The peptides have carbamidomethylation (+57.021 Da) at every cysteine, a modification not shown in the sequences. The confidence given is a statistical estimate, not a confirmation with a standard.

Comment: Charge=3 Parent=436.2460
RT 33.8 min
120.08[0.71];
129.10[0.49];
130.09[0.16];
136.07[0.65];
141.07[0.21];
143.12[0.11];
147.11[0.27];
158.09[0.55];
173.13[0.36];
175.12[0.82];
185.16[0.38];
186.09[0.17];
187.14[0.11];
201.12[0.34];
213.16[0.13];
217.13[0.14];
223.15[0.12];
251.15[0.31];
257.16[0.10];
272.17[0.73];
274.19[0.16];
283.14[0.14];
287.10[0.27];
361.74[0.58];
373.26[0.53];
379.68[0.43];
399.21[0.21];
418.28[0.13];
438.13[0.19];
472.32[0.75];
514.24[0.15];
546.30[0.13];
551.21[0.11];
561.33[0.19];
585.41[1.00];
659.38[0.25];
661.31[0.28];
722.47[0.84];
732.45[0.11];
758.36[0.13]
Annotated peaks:
158.09  a2
175.12  y1
185.16  int(LV-CO)
186.09  b2
213.16  int(LV)
223.15  int(IH-CO)
251.15  int(IH)
257.16  y2-NH3
274.19  y2
287.10  int(GND)
361.74  y6++
373.26  y3
418.28  y7++
472.32  y4
561.33  y10++
585.41  y5
722.47  y6
Candidate peptides:
1. NAGNDIHLVVVR	99%
PTMs: none; Elemental formula: C56H95N19O17; Calculated mass: 1305.7153 Da; Precursor error: +0.6 ppm; Cleavages seen: 8 of 11; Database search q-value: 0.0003; Residues whose order the peaks leave open: N1-A2, G3-D5

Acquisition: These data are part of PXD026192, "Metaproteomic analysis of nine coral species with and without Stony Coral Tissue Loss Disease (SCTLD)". Sample conditions: organism: Dichocoenia stokesii; material: coral nubbin (tissue with skeleton). Proteolysis was carried out with trypsin. Mass spectrometer used: Orbitrap Fusion Lumos.